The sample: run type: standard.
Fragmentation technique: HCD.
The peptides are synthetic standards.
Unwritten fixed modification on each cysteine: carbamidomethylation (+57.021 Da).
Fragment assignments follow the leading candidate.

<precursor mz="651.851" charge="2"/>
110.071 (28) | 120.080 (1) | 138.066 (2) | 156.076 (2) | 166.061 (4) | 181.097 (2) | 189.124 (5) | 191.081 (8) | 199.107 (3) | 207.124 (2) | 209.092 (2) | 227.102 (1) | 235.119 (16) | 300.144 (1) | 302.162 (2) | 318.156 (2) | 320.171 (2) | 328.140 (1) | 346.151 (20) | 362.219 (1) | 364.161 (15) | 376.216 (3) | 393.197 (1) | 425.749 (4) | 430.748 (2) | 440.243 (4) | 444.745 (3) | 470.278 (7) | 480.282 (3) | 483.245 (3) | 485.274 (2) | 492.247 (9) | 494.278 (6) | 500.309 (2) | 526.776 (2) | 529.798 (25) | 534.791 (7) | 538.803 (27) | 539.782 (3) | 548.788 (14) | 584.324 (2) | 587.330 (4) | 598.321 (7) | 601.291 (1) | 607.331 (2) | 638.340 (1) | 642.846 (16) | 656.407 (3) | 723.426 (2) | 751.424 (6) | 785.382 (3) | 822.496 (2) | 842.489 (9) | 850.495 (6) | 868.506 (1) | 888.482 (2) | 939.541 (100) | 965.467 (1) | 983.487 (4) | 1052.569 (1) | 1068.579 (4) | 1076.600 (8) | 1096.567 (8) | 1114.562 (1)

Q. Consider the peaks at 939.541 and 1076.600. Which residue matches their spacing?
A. With a residue mass of 137.059, histidine (H) matches the gap of 137.059.

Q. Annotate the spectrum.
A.
189.124	y2
500.309	y5
656.407	y6
842.489	y7
939.541	y8
470.278	y8++
1076.600	y9
538.803	y9++
587.330	y10++
227.102	b2
364.161	b3
607.331	b10++
529.798	y9-H2O++
209.092	b2-H2O
346.151	b3-H2O
785.382	b6-H2O
393.197	b6-H2O++
983.487	b8-H2O
492.247	b8-H2O++
1096.567	b9-H2O
548.788	b9-H2O++
598.321	b10-H2O++
199.107	a2
642.846	p-H2O++
207.124	internal PH-CO
235.119	internal PH
440.243	internal PWR
638.340	internal PWRPT
751.424	internal PWRPTL
110.071	immonium H

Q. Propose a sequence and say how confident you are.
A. EPHPWRPTLVA
Assignment confidence: near certain

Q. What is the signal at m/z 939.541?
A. The signal at m/z 939.541 is annotated y8: the last 8 residues (PWRPTLVA), charge 1+.